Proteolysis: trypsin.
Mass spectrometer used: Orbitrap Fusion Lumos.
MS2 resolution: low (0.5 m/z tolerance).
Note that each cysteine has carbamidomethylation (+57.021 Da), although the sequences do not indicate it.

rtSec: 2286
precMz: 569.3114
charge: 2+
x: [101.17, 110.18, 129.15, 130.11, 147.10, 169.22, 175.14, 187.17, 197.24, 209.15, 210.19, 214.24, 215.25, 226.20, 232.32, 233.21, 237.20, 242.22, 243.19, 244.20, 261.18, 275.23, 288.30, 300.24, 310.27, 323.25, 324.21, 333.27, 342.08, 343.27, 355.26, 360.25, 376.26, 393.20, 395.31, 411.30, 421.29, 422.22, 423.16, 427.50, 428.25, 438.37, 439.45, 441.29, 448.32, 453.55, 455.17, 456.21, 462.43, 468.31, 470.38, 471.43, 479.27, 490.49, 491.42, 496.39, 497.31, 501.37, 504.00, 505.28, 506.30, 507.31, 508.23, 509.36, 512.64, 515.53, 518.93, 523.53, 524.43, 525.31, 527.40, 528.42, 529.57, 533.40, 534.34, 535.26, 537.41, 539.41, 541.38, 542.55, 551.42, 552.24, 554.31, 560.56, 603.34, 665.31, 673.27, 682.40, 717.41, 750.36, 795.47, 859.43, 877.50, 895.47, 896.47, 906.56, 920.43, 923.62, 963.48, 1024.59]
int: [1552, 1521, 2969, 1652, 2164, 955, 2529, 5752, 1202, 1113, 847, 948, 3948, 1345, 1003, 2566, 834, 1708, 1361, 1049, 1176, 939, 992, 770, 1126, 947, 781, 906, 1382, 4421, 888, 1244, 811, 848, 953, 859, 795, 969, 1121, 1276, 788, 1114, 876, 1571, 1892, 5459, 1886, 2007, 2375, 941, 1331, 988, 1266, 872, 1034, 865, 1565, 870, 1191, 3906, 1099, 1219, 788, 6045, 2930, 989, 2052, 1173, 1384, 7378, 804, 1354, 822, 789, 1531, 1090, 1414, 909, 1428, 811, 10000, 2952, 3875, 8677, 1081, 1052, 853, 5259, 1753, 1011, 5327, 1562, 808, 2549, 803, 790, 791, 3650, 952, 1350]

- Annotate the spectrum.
  175.14 -> y1 +R; 232.32 -> y2 +G; 360.25 -> y3 +Q; 497.31 -> y4 +H; 554.31 -> y5 +G; 682.40 -> y6 +Q; 795.47 -> y7 +I; 923.62 -> y8 +Q; 462.43 -> y8^2+; 215.25 -> b2 +TL; 343.27 -> b3 +Q; 456.21 -> b4 +I; 906.56 -> b8; 963.48 -> b9 +G; 479.27 -> y4-H2O; 197.24 -> b2-H2O; 438.37 -> b4-H2O; 187.17 -> a2; 560.56 -> precursor-H2O^2+; 110.18 -> imm. H

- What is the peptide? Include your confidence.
  - TLQIQGHQGR 99%

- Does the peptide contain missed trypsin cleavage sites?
  No, none.

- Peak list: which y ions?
  y1, y2, y3, y4, y5, y6, y7 and y8.

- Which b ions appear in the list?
  b2, b3, b4, b8 and b9.

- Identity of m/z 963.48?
  Peak m/z 963.48 -> b9: the first 9 residues (TLQIQGHQG), charge 1+.